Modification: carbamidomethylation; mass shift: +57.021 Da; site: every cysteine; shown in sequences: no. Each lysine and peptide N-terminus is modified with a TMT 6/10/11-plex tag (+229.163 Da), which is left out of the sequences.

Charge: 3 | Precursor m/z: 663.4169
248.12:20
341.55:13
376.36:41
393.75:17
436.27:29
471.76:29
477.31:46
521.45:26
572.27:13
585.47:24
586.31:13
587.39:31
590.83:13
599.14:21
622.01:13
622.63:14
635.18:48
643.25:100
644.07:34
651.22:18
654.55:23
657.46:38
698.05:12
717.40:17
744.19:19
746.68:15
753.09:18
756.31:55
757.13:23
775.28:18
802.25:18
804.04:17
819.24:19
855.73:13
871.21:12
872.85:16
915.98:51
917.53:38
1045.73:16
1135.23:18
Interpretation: KVQQVEDLLTK (confident)
Measured neutral mass: 1987.229 Da; Residues whose order the peaks leave open: V2-Q4, E6-D7
Peak identities:
- y1, 376.36
- b4(2+), 471.76
- y2, 477.31
- b5(2+), 521.45
- b1, 587.39
- b7(2+), 643.25
- precursor-H2O(3+), 657.46
- b9(2+), 756.31

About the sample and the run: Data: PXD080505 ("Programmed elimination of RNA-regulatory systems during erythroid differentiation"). Organisms in this study: Homo sapiens and Mus musculus. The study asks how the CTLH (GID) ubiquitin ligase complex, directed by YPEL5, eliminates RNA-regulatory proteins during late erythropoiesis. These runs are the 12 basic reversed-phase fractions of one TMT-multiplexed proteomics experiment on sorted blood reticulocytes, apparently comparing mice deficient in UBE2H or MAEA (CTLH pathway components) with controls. Sample conditions: material: sorted blood reticulocytes; method: TMT multiplexed, SPS-MS3 with FAIMS; fraction: BPRP fraction 01. Proteins were cut into peptides with trypsin. The spectra were recorded with CID fragmentation. Expect fragment mass errors of up to 0.5 m/z.